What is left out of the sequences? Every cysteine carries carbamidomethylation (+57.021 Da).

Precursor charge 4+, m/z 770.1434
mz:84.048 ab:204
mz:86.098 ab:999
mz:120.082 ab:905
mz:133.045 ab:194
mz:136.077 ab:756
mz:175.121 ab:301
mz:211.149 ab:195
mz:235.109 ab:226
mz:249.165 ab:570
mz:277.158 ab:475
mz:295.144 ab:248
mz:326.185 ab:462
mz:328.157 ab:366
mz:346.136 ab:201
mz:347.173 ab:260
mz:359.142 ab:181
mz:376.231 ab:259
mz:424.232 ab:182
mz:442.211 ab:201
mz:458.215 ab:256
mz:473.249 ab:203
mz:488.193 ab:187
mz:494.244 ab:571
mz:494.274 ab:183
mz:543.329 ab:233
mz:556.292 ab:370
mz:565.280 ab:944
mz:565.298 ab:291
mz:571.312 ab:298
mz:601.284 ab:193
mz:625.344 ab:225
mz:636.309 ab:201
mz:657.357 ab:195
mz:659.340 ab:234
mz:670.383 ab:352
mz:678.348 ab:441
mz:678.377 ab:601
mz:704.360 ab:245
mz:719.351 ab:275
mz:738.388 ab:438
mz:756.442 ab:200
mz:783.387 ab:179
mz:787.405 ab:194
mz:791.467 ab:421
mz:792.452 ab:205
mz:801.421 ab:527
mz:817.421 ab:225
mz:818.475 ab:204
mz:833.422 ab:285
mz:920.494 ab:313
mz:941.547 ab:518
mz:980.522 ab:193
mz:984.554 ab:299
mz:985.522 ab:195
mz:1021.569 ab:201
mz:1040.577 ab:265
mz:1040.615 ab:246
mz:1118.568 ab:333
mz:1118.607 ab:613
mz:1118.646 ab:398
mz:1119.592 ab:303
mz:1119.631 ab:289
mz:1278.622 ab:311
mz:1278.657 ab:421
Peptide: YLVFFFYPLDFTFVCPTEIIAFGDR
Probability correct: 90%
Modifications: only the fixed ones; Calculated monoisotopic mass: 3076.5085 Da; Error: +11.7 ppm; Matched intensity: 40%; Cleavages seen: 12 of 24; Precursor neutral mass: 3076.544 Da
Ions assigned: 175.121 = y(1)+; 347.173 = y(3)+; 494.244 = y(4)+; 565.280 = y(5)+; 678.348 = y(6)+; 920.494 = y(8)+; 1118.568 = y(10)+; 1278.622 = y(11)+; 277.158 = b(2)+; 376.231 = b(3)+; 817.421 = b(6)+; 980.522 = b(7)+; 249.165 = a(2)+; 359.142 = int. CPT; 458.215 = int. FFY; 86.098 = imm(L/I); 120.082 = imm(F); 133.045 = imm(C(cam)); 136.077 = imm(Y)

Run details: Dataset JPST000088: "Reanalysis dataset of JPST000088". Sample source (organism): Homo sapiens. The proteins were cleaved with trypsin. The instrument was TripleTOF 5600.